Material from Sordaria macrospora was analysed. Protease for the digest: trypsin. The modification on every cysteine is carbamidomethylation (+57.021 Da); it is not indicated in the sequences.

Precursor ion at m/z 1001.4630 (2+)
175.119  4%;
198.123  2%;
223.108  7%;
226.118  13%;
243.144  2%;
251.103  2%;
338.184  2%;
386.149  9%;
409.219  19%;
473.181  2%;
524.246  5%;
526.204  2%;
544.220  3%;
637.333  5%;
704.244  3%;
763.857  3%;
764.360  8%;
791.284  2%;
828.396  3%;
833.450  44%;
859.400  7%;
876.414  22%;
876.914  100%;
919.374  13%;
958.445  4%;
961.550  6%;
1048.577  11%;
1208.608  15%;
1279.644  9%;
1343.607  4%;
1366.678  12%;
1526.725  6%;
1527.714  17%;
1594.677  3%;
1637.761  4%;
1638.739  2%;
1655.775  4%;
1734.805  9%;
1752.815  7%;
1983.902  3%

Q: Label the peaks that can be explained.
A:
y1 +R	175.119
y2 +Y	338.184
y3 +A	409.219
y4 +D	524.246
y5 +L	637.333
y7 +PV	833.450
y8 +K	961.550
y9 +S	1048.577
y10 +C	1208.608
y11 +A	1279.644
y12 +S	1366.678
y13²⁺ +C	763.857
y15²⁺ +PQ	876.414
b2 +SY	251.103
y15-NH3	1734.805
a2	223.108
internal PQ-CO	198.123
internal PQ	226.118
internal PQC	386.149
internal PQCS	473.181
internal PQCSA	544.220
internal PQCSAC	704.244

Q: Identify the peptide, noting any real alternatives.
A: SYPQCSACSKPVLDAYR (very high)